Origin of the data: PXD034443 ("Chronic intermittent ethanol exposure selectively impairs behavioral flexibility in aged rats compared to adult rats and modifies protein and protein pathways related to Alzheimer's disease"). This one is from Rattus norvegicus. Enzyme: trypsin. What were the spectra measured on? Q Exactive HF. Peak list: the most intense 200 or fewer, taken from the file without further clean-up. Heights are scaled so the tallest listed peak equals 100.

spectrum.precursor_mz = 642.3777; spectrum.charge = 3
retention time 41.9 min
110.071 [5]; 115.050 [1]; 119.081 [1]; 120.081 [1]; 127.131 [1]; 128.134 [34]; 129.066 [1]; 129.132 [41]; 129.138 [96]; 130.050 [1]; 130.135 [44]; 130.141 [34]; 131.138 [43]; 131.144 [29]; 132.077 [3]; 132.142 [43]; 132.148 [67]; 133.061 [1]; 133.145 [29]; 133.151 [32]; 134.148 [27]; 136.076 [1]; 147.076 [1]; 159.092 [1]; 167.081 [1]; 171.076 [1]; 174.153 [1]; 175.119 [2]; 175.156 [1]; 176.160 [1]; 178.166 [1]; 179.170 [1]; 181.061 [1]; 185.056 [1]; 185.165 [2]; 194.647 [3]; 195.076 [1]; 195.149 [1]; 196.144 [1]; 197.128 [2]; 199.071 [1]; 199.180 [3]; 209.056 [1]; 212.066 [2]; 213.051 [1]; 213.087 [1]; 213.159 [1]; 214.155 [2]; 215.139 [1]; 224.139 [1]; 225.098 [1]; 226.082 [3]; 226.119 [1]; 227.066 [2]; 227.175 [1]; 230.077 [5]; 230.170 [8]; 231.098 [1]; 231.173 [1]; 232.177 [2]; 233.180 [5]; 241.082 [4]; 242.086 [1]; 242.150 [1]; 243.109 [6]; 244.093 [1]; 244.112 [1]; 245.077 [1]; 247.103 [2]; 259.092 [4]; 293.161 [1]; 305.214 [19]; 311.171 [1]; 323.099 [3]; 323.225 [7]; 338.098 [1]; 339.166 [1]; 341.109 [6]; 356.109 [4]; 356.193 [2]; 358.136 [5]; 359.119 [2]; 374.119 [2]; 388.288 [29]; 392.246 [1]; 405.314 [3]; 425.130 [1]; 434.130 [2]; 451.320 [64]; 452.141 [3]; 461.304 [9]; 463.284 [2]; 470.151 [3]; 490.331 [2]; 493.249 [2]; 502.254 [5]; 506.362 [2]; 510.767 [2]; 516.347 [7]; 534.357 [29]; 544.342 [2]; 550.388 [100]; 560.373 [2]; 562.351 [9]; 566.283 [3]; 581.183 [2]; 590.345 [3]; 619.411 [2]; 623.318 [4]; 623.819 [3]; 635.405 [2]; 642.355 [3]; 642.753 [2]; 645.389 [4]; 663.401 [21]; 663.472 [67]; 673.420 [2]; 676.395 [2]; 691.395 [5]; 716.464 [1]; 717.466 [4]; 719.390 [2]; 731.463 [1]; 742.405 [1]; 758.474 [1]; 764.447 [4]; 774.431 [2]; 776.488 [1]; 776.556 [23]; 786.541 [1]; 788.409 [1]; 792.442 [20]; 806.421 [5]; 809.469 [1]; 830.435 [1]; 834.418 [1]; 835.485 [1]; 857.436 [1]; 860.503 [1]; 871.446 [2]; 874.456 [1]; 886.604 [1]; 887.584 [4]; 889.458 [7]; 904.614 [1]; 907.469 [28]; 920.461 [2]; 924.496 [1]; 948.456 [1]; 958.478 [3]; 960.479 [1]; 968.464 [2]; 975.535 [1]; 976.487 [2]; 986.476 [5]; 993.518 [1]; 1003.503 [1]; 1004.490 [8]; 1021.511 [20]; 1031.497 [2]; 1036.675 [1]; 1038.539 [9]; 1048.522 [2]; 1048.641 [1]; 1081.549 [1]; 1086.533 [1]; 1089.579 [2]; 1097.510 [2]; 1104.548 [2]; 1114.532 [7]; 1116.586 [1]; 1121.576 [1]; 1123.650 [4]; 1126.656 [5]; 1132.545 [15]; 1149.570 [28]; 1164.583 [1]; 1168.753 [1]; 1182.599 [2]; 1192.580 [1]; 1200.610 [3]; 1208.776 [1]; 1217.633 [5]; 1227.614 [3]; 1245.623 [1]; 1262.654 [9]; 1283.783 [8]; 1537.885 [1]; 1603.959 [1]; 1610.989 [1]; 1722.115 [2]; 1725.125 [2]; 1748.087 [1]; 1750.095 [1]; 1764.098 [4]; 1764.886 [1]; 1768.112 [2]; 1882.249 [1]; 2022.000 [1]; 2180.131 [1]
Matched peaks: 451.320 y1, 550.388 y2, 663.472 y3, 776.556 y4, 904.614 y5, 534.357 b2, 663.401 b3, 792.442 b4, 907.469 b5, 1021.511 b6, 1149.570 b7, 1262.654 b8, 887.584 y5-NH3, 516.347 b2-H2O, 645.389 b3-H2O, 774.431 b4-H2O, 889.458 b5-H2O, 1003.503 b6-H2O, 1004.490 b6-NH3, 502.254 b6-H2O++, 1132.545 b7-NH3, 566.283 b7-H2O++, 1245.623 b8-NH3, 623.318 b8-NH3++, 506.362 a2, 635.405 a3, 764.447 a4, 993.518 a6, 1121.576 a7, 185.165 internal-IV-CO, 199.180 internal-LI-CO, 213.159 internal-IV, 214.155 internal-QL-CO, 227.066 internal-ED-H2O, 227.175 internal-LI, 230.077 internal-DN, 231.098 internal-EE-CO, 241.082 internal-EE-H2O, 242.150 internal-QL, 243.109 internal-NQ, 245.077 internal-ED, 259.092 internal-EE, 341.109 internal-EDN-H2O, 356.109 internal-EED-H2O, 356.193 internal-NQL, 358.136 internal-DNQ, 359.119 internal-EDN, 374.119 internal-EED, 544.342 internal-K[TMTpro]E-H2O, 562.351 internal-K[TMTpro]E, 691.395 internal-K[TMTpro]EE, 806.421 internal-K[TMTpro]EED, 305.214 cleaved tag, 127.131 tag reporter, 128.134 tag reporter, 129.132 tag reporter, 129.138 tag reporter, 130.135 tag reporter, 130.141 tag reporter, 131.138 tag reporter, 131.144 tag reporter, 132.142 tag reporter, 132.148 tag reporter, 133.145 tag reporter, 133.151 tag reporter, 134.148 tag reporter, 242.086 internal-EE-H2O M+1, 244.112 internal-NQ M+1, 623.819 b8-NH3++ M+1
Peptide: TK[TMTpro]EEDNQLIVK[TMTpro] - 99%
Molecular formula: C72[13C]14H147N17[15N]4O27
Calculated monoisotopic mass: 1924.1126 Da
Precursor mass error: -0.7 ppm
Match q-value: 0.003
Measured neutral mass: 1924.111 Da
Residues the ladder does not order: T1-K2